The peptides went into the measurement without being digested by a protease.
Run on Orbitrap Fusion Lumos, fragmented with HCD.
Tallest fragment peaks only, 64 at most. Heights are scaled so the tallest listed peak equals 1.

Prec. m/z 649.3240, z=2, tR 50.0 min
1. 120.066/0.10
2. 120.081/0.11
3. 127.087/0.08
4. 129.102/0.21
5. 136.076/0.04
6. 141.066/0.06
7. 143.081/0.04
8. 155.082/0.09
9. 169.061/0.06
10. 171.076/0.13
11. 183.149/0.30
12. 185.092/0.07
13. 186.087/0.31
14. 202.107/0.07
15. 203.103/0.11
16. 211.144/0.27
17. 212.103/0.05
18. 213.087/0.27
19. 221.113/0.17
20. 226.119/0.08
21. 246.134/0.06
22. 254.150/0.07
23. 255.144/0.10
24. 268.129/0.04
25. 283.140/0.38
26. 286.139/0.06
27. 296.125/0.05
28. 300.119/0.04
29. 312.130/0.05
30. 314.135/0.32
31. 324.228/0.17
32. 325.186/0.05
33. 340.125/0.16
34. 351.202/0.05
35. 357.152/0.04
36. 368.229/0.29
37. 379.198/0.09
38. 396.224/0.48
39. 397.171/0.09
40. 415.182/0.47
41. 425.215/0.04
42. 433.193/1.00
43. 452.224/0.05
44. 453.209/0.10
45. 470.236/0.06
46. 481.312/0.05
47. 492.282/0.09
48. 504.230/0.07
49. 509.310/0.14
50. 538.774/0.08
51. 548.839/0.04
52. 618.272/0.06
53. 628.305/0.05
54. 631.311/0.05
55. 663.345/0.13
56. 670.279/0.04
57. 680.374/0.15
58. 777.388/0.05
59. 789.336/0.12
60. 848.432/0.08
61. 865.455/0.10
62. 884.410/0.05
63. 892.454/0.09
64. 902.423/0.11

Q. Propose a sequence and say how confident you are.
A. ANPIIGNGGAPDTT
Posterior probability: 0.98
Runners-up: nothing close

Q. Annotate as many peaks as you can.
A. {"433.193": "y4", "396.224": "b4", "415.182": "y4-18", "283.140": "b3", "314.135": "int. PDT", "186.087": "b2", "183.149": "int. PI-28", "368.229": "a4", "211.144": "int. PI", "213.087": "int. PD", "324.228": "int. PII", "221.113": "y2", "680.374": "b7", "509.310": "b5", "663.345": "b7-17", "789.336": "y9", "203.103": "y2-18", "902.423": "y10", "255.144": "a3", "120.066": "y1", "865.455": "b10", "492.282": "b5-17", "379.198": "b4-17", "226.119": "int. GAP", "848.432": "b10-17", "185.092": "int. PD-28", "504.230": "y5", "618.272": "y7", "169.061": "b2-17", "777.388": "b9-17", "212.103": "int. NP", "296.125": "int. PDT-18", "884.410": "y10-18", "325.186": "int. NPI", "481.312": "a5"}

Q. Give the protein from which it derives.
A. Carbamoyl-phosphate synthase [ammonia], mitochondrial (CPS1, P31327), residues 97 to 110.

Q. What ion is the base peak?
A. m/z 433.193 represents y4, namely the last 4 residues (PDTT), charge 1+.

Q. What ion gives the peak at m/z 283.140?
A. At m/z 283.140 the ion is b3, which denotes the first 3 residues (ANP), charge 1+.

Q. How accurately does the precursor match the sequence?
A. Using the theoretical m/z of 649.3228, one obtains an error of +1.9 ppm.